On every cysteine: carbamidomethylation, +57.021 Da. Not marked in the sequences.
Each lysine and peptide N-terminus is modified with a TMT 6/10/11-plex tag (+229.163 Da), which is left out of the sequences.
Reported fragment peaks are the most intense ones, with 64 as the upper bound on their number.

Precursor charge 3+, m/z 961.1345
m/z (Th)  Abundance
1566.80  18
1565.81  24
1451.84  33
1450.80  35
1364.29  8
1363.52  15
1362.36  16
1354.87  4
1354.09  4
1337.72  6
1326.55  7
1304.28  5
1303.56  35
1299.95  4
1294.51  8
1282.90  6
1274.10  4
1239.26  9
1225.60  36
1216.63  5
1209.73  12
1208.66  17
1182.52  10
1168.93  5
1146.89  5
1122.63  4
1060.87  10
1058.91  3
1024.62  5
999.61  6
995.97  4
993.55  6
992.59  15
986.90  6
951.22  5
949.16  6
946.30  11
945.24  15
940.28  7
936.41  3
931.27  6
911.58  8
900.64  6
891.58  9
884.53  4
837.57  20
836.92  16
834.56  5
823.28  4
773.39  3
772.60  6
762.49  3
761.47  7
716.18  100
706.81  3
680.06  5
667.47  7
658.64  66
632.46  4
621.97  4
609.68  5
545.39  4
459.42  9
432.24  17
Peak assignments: no ion series assigned
Possible identities: not identified
Observed mass: 2880.382 Da

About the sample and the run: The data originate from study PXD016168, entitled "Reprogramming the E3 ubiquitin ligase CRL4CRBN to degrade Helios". The sample under study is from Homo sapiens. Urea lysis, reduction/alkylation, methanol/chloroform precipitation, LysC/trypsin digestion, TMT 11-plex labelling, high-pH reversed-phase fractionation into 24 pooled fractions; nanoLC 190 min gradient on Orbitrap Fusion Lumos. enzyme=trypsin. Spectra were acquired by CID fragmentation; the instrument was Orbitrap Fusion Lumos. The fragment scans are low resolution (about ±0.5 m/z).